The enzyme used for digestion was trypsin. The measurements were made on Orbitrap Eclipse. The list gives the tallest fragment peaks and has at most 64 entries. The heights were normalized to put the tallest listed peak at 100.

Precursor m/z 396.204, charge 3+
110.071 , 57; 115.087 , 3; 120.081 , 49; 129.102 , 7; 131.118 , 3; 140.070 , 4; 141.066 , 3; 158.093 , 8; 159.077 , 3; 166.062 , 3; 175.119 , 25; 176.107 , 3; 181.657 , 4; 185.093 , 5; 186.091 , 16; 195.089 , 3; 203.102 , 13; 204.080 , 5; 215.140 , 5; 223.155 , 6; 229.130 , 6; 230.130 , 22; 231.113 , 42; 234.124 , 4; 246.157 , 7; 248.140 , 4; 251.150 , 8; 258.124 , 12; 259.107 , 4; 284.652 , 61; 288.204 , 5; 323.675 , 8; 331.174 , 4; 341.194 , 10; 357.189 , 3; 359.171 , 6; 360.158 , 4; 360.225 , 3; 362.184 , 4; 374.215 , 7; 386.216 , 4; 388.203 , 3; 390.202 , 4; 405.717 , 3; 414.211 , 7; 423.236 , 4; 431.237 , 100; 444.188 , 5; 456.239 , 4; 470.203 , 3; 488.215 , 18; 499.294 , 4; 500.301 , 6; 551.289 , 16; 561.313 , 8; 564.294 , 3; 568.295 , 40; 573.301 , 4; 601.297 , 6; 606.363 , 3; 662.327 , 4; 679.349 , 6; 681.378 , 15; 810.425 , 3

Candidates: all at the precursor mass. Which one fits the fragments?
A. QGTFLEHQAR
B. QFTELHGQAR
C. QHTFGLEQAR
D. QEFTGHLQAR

B, QFTELHGQAR. Match counts for b and y ions: 4 for A, 11 for B, 3 for C and 5 for D.

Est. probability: 99%
Peak assignments: H immonium = 110.071; F immonium = 120.081; y1-NH3 = 158.093; y1 = 175.119; int HG = 195.089; int LH-CO = 223.155; y2-NH3 = 229.130; y2 = 246.157; a2 = 248.140; int LH = 251.150; b2-H2O = 258.124; b2-NH3 = 259.107; y5^2 = 284.652; y6^2 = 341.194; y3-NH3 = 357.189; b3-H2O = 359.171; b3-NH3 = 360.158; y3 = 374.215; precursor-H2O^3 = 390.202; y7^2 = 405.717; y4-NH3 = 414.211; y4 = 431.237; y8^2 = 456.239; b4-H2O = 488.215; y5 = 568.295; b5-H2O = 601.297; y6 = 681.378; y7 = 810.425